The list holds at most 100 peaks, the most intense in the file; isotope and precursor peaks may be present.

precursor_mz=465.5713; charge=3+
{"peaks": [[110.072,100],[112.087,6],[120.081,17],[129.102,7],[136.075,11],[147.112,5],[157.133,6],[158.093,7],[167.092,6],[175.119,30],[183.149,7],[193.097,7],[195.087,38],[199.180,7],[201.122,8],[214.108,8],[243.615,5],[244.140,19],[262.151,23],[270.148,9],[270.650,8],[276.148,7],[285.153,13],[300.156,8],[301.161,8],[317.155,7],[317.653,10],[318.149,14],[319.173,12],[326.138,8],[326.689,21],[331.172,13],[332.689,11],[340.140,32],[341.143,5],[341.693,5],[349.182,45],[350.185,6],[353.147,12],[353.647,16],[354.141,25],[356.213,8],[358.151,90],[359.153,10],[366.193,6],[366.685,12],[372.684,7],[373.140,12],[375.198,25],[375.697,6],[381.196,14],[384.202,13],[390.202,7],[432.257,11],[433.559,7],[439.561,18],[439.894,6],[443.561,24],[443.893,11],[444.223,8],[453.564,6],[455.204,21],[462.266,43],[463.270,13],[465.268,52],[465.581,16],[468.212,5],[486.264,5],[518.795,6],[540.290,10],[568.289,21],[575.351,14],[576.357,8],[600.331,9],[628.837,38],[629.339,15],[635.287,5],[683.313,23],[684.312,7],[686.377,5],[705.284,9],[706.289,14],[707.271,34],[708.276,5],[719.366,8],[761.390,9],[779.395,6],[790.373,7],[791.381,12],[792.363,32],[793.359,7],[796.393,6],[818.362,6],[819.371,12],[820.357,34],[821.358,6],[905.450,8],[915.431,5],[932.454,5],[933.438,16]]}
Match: HGYPIDLLLSSR plus an aluminium ion in place of three protons (+23.958 Da), site not determined
P(correct): 0.90
Protein match: Flavin-containing monooxygenase 5 (Fmo5, P97872)
Residues: 228-239
Explained peaks: 175.119: y1 | 262.151: y2 | 349.182: y3 | 462.266: y4 | 575.351: y5 | 195.087: b2 | 358.151: b3 | 455.204: b4 | 568.289: b5 | 707.271: b6 | 354.141: b6++ | 820.357: b7 | 933.438: b8 | 158.093: y1-NH3 | 244.140: y2-H2O | 331.172: y3-H2O | 340.140: b3-H2O | 915.431: b8-H2O | 167.092: a2 | 540.290: a5 | 792.363: a7 | 905.450: a8 | 201.122: int(LS) | 110.072: imm. H | 112.087: imm. R-NH3 | 136.075: imm. Y | 341.143: b3-H2O M+1 | 350.185: y3 M+1 | 359.153: b3 M+1 | 463.270: y4 M+1 | 576.357: y5 M+1 | 708.276: b6 M+1 | 793.359: a7 M+1 | 821.358: b7 M+1

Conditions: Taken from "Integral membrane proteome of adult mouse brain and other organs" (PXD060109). Organism of origin: Mus musculus. Sample conditions: genotype: wild type; material: bladder; extract: integral membrane fraction (carbonate-extracted); time: adult. Proteolysis: trypsin.